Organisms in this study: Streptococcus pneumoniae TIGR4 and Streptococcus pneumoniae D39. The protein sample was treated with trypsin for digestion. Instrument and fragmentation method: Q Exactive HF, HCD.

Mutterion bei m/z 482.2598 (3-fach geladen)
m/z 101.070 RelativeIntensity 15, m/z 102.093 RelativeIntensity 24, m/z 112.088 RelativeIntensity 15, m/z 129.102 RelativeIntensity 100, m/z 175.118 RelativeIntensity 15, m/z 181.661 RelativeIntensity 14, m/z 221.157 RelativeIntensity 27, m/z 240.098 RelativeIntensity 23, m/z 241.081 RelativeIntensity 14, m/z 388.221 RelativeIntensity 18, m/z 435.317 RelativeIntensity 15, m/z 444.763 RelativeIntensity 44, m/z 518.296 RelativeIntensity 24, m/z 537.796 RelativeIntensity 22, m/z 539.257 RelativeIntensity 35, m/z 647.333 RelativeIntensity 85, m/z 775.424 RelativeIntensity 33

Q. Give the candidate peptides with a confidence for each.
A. QEIADLKEELTR, probability 99%

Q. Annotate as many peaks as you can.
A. 175.118 = y1, 518.296 = y4, 647.333 = y5, 388.221 = y6++, 444.763 = y7++, 537.796 = y9++, 240.098 = b2-H2O, 241.081 = b2-NH3, 101.070 = a1, 112.088 = immonium R-NH3

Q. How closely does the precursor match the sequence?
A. The m/z calculates to 482.2596, so the error is +0.4 ppm.